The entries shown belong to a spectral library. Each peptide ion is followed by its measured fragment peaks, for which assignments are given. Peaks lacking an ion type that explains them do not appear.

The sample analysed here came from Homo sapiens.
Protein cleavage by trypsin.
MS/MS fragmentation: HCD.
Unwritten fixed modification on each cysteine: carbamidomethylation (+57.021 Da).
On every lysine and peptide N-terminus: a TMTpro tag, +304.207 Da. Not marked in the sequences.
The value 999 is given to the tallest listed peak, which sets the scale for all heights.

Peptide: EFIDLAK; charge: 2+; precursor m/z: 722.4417
120.08; 123 "immonium F"
305.22; 377 "intact tag"
376.19; 91 "internal FID"
406.26; 223 "a1"
434.26; 872 "b1"
451.32; 774 "y1"
522.36; 507 "y2"
553.33; 182 "a2"
581.33; 593 "b2"
635.44; 542 "y3"
666.41; 129 "a3"
694.41; 311 "b3"
750.47; 365 "y4"
809.44; 999 "b4"
863.56; 102 "y5"
922.53; 270 "b5"
993.56; 163 "b6"
1010.62; 112 "y6"
Match probability: 0.99